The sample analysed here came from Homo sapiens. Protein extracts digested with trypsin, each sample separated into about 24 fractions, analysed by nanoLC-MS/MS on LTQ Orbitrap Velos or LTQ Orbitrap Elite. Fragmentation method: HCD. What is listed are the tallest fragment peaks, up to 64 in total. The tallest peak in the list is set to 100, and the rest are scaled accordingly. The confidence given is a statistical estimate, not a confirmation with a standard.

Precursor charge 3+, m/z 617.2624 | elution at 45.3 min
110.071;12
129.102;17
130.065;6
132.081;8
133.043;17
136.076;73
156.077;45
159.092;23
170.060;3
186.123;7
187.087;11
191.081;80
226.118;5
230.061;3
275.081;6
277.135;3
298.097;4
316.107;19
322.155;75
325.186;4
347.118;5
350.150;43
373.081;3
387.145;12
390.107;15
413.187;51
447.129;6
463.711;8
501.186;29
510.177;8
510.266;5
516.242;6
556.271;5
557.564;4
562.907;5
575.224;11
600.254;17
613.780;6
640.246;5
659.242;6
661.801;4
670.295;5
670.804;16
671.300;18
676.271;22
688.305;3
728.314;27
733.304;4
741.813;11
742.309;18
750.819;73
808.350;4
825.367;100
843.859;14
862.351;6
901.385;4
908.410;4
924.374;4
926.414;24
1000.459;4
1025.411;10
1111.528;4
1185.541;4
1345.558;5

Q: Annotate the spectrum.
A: y1 = 156.077, y2 = 316.107, y3 = 387.145, y4 = 501.186, y5 = 600.254, y7 = 728.314, y8 = 825.367, y8 2+ = 413.187, y9 = 926.414, y9 2+ = 463.711, y11 = 1111.528, y11 2+ = 556.271, y12 2+ = 613.780, y13 2+ = 670.804, y14 2+ = 750.819, y15 2+ = 843.859, y15 3+ = 562.907, b2 = 350.150, b3 = 510.177, b7 = 924.374, b8 = 1025.411, y2-H2O = 298.097, y9-H2O = 908.410, y13-H2O 2+ = 661.801, y14-H2O 2+ = 741.813, y14-NH3 2+ = 742.309, a2 = 322.155, internal GK = 186.123, internal PGA = 226.118, internal C[Carbamidomethyl]N = 275.081, internal PGAV = 325.186, internal WC[Carbamidomethyl] = 347.118, internal C[Carbamidomethyl]ND = 390.107, internal C[Carbamidomethyl]NDG = 447.129, internal PGAVNA = 510.266, Imm-H = 110.071, Imm-C(cam) = 133.043, Imm-Y = 136.076, Imm-W = 159.092, y13 2+ isotope = 671.300

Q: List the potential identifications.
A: YWC[Carbamidomethyl]NDGKTPGAVNAC[Carbamidomethyl]H, firm